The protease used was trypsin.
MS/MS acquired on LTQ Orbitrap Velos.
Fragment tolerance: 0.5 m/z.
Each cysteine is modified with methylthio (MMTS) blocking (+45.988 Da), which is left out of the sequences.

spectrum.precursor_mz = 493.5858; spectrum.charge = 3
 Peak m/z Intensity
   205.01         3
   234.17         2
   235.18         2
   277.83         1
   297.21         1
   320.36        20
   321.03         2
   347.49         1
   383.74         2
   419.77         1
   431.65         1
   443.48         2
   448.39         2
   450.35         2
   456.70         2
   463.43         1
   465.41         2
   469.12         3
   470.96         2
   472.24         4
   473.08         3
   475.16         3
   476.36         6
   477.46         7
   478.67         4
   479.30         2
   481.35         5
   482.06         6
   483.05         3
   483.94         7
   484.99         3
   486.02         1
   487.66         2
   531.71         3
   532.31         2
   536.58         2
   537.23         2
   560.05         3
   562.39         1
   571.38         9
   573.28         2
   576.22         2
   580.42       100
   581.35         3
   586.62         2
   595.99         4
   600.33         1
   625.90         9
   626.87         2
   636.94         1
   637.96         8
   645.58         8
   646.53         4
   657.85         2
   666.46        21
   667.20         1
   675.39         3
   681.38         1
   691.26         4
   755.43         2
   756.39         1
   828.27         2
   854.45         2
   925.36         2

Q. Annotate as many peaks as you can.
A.
* 234.17 = y2+ +SK
* 755.43 = y6+
* 531.71 = y9++ +HAV
* 580.42 = y10++ +P
* 637.96 = y11++ +D
* 666.46 = y12++ +G
* 205.01 = b2+ +FG
* 320.36 = b3+ +D
* 476.36 = y4-H2O+
* 571.38 = y10-H2O++

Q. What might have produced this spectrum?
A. FGDPHAVNFFISK [99%]

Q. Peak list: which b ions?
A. b2 and b3.